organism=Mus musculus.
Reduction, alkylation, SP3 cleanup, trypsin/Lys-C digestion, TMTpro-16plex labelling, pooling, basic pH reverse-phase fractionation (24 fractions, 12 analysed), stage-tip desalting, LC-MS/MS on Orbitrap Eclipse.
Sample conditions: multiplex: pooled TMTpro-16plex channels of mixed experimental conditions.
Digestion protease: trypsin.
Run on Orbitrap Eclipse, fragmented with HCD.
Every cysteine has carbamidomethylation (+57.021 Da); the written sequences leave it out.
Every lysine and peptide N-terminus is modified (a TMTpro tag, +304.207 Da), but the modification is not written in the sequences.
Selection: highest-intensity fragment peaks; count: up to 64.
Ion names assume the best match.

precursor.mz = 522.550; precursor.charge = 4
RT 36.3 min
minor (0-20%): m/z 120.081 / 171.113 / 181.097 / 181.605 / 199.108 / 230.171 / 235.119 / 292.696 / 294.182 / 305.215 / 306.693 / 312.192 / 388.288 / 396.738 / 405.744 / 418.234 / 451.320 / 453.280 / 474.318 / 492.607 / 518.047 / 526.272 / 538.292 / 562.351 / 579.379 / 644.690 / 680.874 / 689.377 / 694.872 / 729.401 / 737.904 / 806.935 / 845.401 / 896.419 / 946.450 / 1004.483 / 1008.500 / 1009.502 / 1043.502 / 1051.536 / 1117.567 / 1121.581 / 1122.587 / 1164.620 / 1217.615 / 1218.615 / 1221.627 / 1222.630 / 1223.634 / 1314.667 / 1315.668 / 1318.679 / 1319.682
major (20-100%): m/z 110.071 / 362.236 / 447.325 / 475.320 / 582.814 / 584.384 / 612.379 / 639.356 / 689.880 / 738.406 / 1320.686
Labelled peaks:
mz,ion
451.320,y1
579.379,y2
1051.536,y6
526.272,y6^2
1164.620,y7
582.814,y7^2
639.356,y8^2
689.880,y9^2
738.406,y10^2
806.935,y11^2
538.292,y11^3
362.236,b1
475.320,b2
612.379,b3
306.693,b3^2
405.744,b5^2
680.874,y9-H2O^2
729.401,y10-H2O^2
396.738,b5-H2O^2
453.280,b6-H2O^2
447.325,a2
584.384,a3
518.047,parent-H2O^4
171.113,internal PT-CO
181.097,internal PT-H2O
199.108,internal PT
235.119,internal HP
294.182,internal PTI-H2O
312.192,internal PTI
110.071,immonium H
120.081,immonium F
305.215,intact tag
Putative IDs:
* GIHPTIISESFQK, carrying a sodium ion in place of a proton (+21.982 Da) at an undetermined site | 0.90
Source protein: T-complex protein 1 subunit delta (Cct4, P80315)
Protein positions: 127-139
Species: Mus musculus